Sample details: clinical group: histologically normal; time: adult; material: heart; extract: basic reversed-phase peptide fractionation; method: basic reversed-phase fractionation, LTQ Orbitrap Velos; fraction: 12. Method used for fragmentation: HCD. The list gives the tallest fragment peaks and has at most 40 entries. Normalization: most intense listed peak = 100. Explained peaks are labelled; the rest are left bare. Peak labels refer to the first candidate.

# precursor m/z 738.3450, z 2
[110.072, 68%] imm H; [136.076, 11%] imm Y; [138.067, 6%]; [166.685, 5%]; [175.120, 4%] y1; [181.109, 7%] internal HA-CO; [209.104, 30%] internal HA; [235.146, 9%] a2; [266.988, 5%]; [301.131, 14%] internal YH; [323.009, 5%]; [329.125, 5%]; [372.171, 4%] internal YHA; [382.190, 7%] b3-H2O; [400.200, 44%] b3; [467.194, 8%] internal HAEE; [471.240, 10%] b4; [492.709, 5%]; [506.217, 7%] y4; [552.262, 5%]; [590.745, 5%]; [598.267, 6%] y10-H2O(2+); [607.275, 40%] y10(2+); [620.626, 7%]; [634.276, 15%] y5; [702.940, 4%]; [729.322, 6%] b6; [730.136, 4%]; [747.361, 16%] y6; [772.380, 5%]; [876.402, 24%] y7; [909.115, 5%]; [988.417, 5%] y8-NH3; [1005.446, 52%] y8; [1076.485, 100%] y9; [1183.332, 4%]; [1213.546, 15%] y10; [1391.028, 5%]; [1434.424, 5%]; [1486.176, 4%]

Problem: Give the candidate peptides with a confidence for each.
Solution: VYHAEEIQC[Carbamidomethyl]NGR
Confidence: 99%
Close rivals: none in contention